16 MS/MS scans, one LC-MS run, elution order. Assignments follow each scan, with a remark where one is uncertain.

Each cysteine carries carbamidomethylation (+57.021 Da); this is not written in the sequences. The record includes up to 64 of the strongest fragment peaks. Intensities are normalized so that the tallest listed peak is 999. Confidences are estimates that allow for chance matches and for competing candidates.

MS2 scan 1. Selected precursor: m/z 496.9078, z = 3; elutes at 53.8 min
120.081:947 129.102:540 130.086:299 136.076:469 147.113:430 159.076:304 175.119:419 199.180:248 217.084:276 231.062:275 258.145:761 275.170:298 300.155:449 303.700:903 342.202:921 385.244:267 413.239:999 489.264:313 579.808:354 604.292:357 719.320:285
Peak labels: 129.102 y1-18, 130.086 y1-17, 147.113 y1, 199.180 a2, 231.062 int. DD, 258.145 y2-17, 275.170 y2, 300.155 int. IDA, 342.202 b3, 385.244 a4, 413.239 b4, 489.264 y4, 604.292 y5, 719.320 y6
Top hit: LIDALEDDDDVQK
How sure: 99%

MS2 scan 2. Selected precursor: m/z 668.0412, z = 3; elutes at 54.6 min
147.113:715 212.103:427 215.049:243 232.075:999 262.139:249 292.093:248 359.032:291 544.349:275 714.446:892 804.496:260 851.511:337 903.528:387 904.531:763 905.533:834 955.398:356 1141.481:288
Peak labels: 147.113 y1, 212.103 b2, 544.349 y6, 714.446 y8, 851.511 y9, 905.533 y10-17
Top hit: NPDLVNKEAVAHAVGVGAIK
How sure: 90%

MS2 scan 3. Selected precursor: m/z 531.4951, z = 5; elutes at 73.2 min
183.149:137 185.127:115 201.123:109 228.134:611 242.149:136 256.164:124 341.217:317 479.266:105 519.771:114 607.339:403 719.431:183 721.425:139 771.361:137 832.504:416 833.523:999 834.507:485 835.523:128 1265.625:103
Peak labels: 185.127 b2, 256.164 b3, 771.361 y6, 1265.625 y10
Top hit: LAAVVATPIKHSISPFIHNYAFEK
How sure: 60%

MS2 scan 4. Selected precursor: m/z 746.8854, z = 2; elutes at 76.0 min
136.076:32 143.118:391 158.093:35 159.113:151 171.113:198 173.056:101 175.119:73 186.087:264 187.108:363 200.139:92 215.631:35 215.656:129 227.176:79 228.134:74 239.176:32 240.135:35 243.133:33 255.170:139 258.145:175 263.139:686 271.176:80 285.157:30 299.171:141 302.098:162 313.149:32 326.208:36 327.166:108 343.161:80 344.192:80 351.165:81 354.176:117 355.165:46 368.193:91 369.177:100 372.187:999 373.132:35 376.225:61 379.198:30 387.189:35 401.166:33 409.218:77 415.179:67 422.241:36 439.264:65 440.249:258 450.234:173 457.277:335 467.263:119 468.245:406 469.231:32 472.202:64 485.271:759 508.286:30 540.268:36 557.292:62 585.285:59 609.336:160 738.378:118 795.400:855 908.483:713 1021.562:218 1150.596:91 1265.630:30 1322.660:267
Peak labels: 136.076 Imm-Y, 143.118 a2, 158.093 y1-17, 171.113 b2, 175.119 y1, 200.139 a3, 228.134 b3, 302.098 int. GDE, 343.161 b4, 387.189 int. GETV, 401.166 int. VGDE, 409.218 y3, 415.179 int. GDEI, 472.202 b5, 508.286 y4, 557.292 a6, 585.285 b6, 609.336 y5, 738.378 y6, 795.400 y7, 908.483 y8, 1021.562 y9, 1150.596 y10, 1265.630 y11, 1322.660 y12
Top hit: AVGDEILGETVYAR
How sure: 99%

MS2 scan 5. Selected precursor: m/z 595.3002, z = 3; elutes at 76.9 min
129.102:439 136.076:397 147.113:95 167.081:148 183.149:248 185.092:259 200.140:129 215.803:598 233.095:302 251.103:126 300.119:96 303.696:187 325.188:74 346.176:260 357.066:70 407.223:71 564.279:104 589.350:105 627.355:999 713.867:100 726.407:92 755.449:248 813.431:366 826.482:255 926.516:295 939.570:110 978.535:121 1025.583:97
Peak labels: 233.095 a2, 407.223 y7^2, 589.350 y5, 713.867 y13^2, 726.407 y6, 813.431 y7, 926.516 y8, 1025.583 y9
Top hit: EMPSDAQVISHALMVR
How sure: 90%

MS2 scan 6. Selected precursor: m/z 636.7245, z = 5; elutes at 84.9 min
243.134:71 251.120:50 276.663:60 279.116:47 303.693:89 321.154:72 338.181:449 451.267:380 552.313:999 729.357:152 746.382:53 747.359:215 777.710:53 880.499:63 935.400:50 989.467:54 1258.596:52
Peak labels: 243.134 b2, 276.663 y4^2, 321.154 y2-17, 338.181 y2, 451.267 y3, 552.313 y4, 729.357 b6-18, 747.359 b6, 989.467 b8-18
Top hit: EIFKNDPYKLELIEEHSEDAGGLTIYR
How sure: 60%

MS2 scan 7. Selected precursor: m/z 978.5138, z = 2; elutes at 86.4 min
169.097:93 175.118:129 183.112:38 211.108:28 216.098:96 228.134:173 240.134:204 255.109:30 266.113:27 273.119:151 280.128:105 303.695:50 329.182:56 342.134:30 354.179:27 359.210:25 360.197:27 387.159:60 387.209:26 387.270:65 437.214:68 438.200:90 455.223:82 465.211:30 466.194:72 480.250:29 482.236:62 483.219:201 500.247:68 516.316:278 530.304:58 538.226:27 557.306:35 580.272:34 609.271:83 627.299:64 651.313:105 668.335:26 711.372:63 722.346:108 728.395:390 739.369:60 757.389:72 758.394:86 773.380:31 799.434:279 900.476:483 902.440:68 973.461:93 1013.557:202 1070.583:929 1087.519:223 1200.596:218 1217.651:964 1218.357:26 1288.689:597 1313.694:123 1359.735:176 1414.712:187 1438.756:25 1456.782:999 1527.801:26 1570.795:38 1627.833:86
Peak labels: 169.097 int. PA, 175.118 y1, 211.108 b2-17, 216.098 int. NT, 228.134 b2, 240.134 int. PAA, 255.109 int. NTG-18, 273.119 int. NTG, 329.182 b3, 354.179 int. NPAA, 387.159 int. NTGN, 387.270 y3, 482.236 b5-18, 483.219 b5-17, 500.247 b5, 516.316 y4, 557.306 int. PAAFGL, 580.272 b6-17, 651.313 b7-17, 668.335 b7, 711.372 y6-17, 722.346 b8-17, 728.395 y6, 739.369 b8, 799.434 y7, 900.476 y8, 1013.557 y9, 1070.583 y10, 1217.651 y11, 1288.689 y12, 1359.735 y13, 1438.756 y14-18, 1456.782 y14, 1570.795 y15, 1627.833 y16
Top hit: LNTGNPAAFGLTAPDEVIR
How sure: 99%

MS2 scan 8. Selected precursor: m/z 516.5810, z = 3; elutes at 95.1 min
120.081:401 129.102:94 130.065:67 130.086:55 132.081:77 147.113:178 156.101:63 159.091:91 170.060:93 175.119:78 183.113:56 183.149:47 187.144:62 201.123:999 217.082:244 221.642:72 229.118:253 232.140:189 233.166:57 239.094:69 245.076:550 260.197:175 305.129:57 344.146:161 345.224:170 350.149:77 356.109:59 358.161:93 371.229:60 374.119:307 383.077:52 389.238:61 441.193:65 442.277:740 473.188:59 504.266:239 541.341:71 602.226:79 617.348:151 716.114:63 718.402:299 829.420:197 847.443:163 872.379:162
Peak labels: 129.102 y1-18, 130.086 y1-17, 147.113 y1, 201.123 a2, 217.082 int. DE-28, 229.118 b2, 245.076 int. DE, 260.197 y2, 344.146 b3, 356.109 int. DEE-18, 358.161 int. IDE, 371.229 y3-18, 374.119 int. DEE, 389.238 y3, 473.188 b4, 504.266 y4, 602.226 b5, 617.348 y5, 718.402 y6, 847.443 y7
Top hit: DIDEEVETLDELK
How sure: 99%

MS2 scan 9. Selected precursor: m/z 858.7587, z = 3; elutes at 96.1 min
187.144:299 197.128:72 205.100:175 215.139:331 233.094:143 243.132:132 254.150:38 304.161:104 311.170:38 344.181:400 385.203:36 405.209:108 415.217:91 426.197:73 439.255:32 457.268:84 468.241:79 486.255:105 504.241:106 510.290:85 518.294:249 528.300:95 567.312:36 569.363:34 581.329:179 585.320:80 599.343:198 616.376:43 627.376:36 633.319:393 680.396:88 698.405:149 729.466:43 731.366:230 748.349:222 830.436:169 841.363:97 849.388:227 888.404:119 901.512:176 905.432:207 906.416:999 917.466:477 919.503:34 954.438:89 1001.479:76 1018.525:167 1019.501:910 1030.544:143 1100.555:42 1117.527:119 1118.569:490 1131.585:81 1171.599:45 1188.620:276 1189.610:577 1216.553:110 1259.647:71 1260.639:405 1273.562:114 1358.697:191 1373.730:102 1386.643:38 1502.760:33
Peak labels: 205.100 a2, 233.094 b2, 304.161 y2, 504.241 y4, 731.366 y6, 830.436 y7, 917.466 y8, 1030.544 y9, 1131.585 y10, 1171.599 y22^2, 1188.620 y11, 1216.553 b11, 1273.562 b12, 1386.643 b13
Top hit: TMIEMYHGGPVGLGTLSVNIAEER
How sure: 90%
Further peaks fit a co-eluting peptide: TLEIAAVLGTNDITER (2+), giving 215.139 b2, 344.181 b3, 405.209 y3, 457.268 b4, 518.294 y4, 528.300 b5, 599.343 b6, 633.319 y5, 698.405 b7, 905.432 y8

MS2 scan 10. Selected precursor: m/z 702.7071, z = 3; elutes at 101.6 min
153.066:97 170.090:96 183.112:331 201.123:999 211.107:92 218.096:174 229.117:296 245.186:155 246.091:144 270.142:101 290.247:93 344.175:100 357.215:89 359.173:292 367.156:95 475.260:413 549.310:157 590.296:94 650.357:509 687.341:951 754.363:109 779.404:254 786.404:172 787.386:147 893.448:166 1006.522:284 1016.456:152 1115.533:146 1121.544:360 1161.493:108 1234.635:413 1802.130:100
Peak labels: 201.123 a2, 211.107 b2-18, 229.117 b2, 549.310 y4, 650.357 y5, 779.404 y6, 893.448 y7, 1006.522 y8, 1121.544 y9, 1234.635 y10
Top hit: EVSSILDKIDLNETINFR
How sure: 90%

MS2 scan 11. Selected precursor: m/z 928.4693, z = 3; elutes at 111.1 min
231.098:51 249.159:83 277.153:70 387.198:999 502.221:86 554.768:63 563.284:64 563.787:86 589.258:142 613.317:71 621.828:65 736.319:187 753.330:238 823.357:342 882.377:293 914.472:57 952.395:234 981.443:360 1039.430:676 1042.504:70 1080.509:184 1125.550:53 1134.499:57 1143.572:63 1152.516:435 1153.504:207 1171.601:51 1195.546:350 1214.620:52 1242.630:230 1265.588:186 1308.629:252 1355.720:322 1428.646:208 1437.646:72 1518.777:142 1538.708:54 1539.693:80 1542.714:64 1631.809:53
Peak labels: 231.098 int. TE, 249.159 int. IY-28, 277.153 int. IY, 387.198 y3, 502.221 y4, 563.284 b10-18^2, 563.787 b10-17^2, 589.258 y5, 613.317 b11-17^2, 621.828 b11^2, 736.319 y6, 823.357 y7, 914.472 b8, 952.395 y8, 1039.430 y9, 1125.550 b10-18, 1134.499 y10-18, 1143.572 b10, 1152.516 y10, 1242.630 b11, 1265.588 y11, 1355.720 b12, 1428.646 y12, 1518.777 b13
Top hit: VRTENISNQTVIYILSESFSDPDR
How sure: 99%
Further peaks fit a co-eluting peptide: GMETELDVVEGMQFDR (2+), giving 753.330 y6, 882.377 y7, 981.443 y8, 1080.509 y9, 1538.708 y13

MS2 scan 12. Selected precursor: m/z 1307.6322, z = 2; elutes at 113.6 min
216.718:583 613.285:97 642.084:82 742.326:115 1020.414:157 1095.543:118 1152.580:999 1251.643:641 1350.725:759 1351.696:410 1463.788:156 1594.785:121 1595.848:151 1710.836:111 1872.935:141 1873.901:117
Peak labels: 613.285 b6, 742.326 b7, 1020.414 b9, 1095.543 y11, 1152.580 y12, 1251.643 y13, 1350.725 y14, 1463.788 y15, 1872.935 y18
Top hit: TPLADDEYDMIVVGGGPAGYYAAIR
How sure: 90%

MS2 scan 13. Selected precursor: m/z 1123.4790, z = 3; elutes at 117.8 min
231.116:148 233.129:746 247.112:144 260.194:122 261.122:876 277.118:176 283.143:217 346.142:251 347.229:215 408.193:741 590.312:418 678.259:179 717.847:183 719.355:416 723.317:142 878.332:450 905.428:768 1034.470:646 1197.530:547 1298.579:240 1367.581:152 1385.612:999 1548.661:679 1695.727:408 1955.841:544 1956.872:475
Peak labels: 231.116 b2, 233.129 int. PY-28, 260.194 y2, 261.122 int. PY, 277.118 int. EF, 346.142 b3, 347.229 y3, 590.312 y5, 678.259 b6, 719.355 y6, 878.332 b8, 905.428 y7, 1034.470 y8, 1197.530 y9, 1298.579 y10, 1367.581 y11-18, 1385.612 y11, 1548.661 y12, 1695.727 y13, 1955.841 y15
Top hit: MVDTCAAEFESATPYFYSTYEWENESIK
How sure: 99%

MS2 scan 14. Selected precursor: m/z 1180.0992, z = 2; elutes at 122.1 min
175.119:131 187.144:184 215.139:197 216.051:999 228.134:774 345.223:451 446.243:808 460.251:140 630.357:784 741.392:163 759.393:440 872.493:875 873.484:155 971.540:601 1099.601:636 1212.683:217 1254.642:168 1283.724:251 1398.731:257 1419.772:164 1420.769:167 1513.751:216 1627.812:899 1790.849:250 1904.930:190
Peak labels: 175.119 y1, 228.134 b2, 345.223 y3, 460.251 y4, 630.357 y6, 741.392 y7-18, 759.393 y7, 872.493 y8, 971.540 y9, 1099.601 y10, 1212.683 y11, 1283.724 y12, 1398.731 y13, 1513.751 y14, 1627.812 y15, 1790.849 y16, 1904.930 y17
Top hit: ININNYNDDAIQVLEGLDAVR
How sure: 99%

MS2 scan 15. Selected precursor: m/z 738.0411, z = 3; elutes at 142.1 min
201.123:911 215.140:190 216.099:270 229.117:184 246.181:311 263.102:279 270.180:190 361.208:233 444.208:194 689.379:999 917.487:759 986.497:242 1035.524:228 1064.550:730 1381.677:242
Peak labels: 201.123 int. LS, 216.099 int. SQ, 229.117 int. DL, 246.181 y2, 263.102 int. FD, 270.180 b3, 361.208 y3, 444.208 int. DLSQ, 689.379 y6, 917.487 y8, 1064.550 y9
Top hit: LGVMGALGGFGGMFDLSQLDVK
How sure: 90%

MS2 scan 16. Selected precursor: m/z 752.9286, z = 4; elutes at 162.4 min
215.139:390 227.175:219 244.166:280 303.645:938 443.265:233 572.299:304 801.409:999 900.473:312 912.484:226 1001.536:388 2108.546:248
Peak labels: 215.139 b2, 227.175 int. LL, 244.166 y2, 443.265 y4, 572.299 y5, 801.409 y7, 900.473 y8, 912.484 b9-17, 1001.536 y9
Top hit: TLLTALDSNIAQLLIVSQLTVTQEQAPK
How sure: 90%

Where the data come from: The biological source of the sample is Streptococcus mutans serotype C. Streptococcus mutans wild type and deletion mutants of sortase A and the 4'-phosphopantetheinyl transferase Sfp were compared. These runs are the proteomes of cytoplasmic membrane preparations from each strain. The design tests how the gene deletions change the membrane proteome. Experimental condition: material: cytoplasmic membrane; medium: Terleckyj defined medium; genotype: sfp deletion. The digesting enzyme was trypsin. For these measurements the instrument was Q Exactive HF.